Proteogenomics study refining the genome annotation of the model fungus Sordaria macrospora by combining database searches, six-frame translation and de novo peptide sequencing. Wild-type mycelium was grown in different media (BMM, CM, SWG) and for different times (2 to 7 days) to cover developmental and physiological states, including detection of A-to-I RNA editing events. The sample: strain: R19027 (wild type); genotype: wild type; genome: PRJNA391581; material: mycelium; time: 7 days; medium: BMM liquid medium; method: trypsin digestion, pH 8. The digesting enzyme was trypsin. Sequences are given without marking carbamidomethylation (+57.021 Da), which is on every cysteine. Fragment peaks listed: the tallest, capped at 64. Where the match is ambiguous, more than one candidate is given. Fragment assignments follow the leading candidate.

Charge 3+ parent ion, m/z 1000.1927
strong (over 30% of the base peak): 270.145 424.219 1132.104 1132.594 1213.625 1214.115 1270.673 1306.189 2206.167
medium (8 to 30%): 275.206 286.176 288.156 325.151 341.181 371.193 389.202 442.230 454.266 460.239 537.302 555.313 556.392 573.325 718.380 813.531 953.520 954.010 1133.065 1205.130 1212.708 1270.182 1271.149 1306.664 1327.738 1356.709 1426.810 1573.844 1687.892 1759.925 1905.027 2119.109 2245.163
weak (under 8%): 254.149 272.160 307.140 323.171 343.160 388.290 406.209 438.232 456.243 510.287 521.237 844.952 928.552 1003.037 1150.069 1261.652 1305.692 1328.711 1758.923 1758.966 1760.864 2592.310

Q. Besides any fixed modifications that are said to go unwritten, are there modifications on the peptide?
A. No, there is none to report.

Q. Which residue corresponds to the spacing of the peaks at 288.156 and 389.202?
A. Between the peaks lies a gap of 101.046, matching threonine (T), for which the residue mass is 101.048.

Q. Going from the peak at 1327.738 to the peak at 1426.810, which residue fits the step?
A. The spacing of 99.072 matches valine (V), whose residue mass is 99.068.

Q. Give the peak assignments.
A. 275.206 y2 | 388.290 y3 | 556.392 y5 | 813.531 y7 | 928.552 y8 | 1212.708 y11 | 1327.738 y12 | 1426.810 y13 | 1573.844 y14 | 1687.892 y15 | 1758.966 y16 | 953.520 y17 2+ | 1003.037 y18 2+ | 2119.109 y19 | 2206.167 y20 | 1132.104 y21 2+ | 1213.625 y22 2+ | 1270.182 y23 2+ | 1305.692 y24 2+ | 288.156 b3 | 389.202 b4 | 460.239 b5 | 573.325 b6 | 2245.163 y21-H2O | 1205.130 y22-NH3 2+ | 1261.652 y23-NH3 2+ | 2592.310 y24-H2O | 270.145 b3-H2O | 371.193 b4-H2O | 442.230 b5-H2O | 555.313 b6-H2O | 718.380 b7-H2O | 254.149 internal VTA-H2O | 272.160 internal VTA | 286.176 internal TAL

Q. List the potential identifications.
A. TSVTALYGSNVFANFVDNVADRTPALKK, probability 99%